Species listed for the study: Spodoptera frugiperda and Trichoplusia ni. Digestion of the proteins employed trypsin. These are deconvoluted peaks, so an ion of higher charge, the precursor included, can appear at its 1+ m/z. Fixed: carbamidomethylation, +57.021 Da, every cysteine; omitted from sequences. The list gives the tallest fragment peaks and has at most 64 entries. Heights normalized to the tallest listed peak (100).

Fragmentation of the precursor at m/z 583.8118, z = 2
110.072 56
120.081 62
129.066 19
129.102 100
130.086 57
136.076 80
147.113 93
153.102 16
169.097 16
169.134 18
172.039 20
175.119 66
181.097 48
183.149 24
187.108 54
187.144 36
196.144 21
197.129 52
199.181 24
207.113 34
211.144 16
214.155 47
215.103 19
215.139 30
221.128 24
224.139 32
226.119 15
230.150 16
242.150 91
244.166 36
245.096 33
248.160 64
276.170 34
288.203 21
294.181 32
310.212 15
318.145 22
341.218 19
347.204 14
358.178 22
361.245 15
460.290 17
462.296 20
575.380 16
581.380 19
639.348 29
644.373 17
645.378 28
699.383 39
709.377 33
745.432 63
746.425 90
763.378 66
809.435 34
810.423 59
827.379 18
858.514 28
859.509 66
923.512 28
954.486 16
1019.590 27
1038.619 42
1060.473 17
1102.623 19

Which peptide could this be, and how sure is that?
{"M(+15.99)PLSM(+15.99)LTITK": 0.99}

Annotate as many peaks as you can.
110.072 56 n/a
120.081 62 n/a
129.066 19 n/a
129.102 100 y1-H2O
130.086 57 y1-NH3
136.076 80 n/a
147.113 93 y1
153.102 16 n/a
169.097 16 n/a
169.134 18 n/a
172.039 20 n/a
175.119 66 n/a
181.097 48 b2-CH4SO
183.149 24 n/a
187.108 54 n/a
187.144 36 n/a
196.144 21 n/a
197.129 52 n/a
199.181 24 n/a
207.113 34 n/a
211.144 16 n/a
214.155 47 n/a
215.103 19 n/a
215.139 30 n/a
221.128 24 n/a
224.139 32 n/a
226.119 15 n/a
230.150 16 y2-H2O
242.150 91 n/a
244.166 36 n/a
245.096 33 b2
248.160 64 y2
276.170 34 n/a
288.203 21 n/a
294.181 32 b3-CH4SO
310.212 15 n/a
318.145 22 n/a
341.218 19 n/a
347.204 14 n/a
358.178 22 b3
361.245 15 y3
460.290 17 n/a
462.296 20 y4
575.380 16 y5
581.380 19 n/a
639.348 29 n/a
644.373 17 n/a
645.378 28 n/a
699.383 39 n/a
709.377 33 n/a
745.432 63 n/a
746.425 90 n/a
763.378 66 n/a
809.435 34 y7
810.423 59 n/a
827.379 18 n/a
858.514 28 n/a
859.509 66 n/a
923.512 28 n/a
954.486 16 n/a
1019.590 27 y9
1038.619 42 n/a
1060.473 17 n/a
1102.623 19 n/a

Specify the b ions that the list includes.
b2 and b3.

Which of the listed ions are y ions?
y1, y2, y3, y4, y5, y7 and y9.

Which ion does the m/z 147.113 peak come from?
Identity of m/z 147.113: y1 - the last residue (K), charge 1+.

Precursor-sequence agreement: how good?
The error is +0.3 ppm, given a calculated m/z of 583.8116.